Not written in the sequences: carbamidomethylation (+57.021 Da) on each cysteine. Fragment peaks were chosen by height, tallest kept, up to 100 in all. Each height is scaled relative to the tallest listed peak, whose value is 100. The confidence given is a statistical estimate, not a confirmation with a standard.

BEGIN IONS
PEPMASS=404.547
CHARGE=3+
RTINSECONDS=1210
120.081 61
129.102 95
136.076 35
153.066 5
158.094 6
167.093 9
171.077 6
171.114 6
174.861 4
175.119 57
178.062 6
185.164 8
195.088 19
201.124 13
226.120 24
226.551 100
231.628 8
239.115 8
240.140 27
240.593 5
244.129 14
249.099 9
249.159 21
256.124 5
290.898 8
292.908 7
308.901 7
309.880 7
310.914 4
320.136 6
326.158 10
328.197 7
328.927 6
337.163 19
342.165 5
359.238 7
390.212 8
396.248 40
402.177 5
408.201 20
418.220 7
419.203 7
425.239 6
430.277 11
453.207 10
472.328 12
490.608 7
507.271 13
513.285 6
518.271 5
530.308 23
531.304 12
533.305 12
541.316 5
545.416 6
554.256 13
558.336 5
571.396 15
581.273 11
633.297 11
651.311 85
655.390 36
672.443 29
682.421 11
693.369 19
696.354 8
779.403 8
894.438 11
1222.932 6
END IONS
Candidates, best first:
- QSFGHPQALAR (99%)
Elemental formula: C53H82N18O15
Intensity explained: 18%
Bond coverage: 6 of 10
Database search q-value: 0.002
Neutral mass: 1210.619 Da
Order not shown by the fragments: Q1-F3, G4-H5, L9-A10
Fragment annotation: {"immonium F": 120.081, "y(1)": 175.119, "y(6)": 655.390, "y(4)": 430.277, "y(3)": 359.238, "y(6)++": 328.197, "y(8)++": 425.239, "y(1)-NH3": 158.094, "b(4)-H2O": 402.177, "y(5)": 558.336}

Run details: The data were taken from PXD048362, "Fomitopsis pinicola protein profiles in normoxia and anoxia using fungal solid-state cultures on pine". Taxon: Fomitopsis pinicola. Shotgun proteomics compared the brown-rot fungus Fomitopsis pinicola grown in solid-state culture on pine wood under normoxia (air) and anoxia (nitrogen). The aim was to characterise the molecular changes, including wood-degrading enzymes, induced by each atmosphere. Proteins were subjected to digestion with trypsin. The instrument in this experiment was Orbitrap Exploris 480.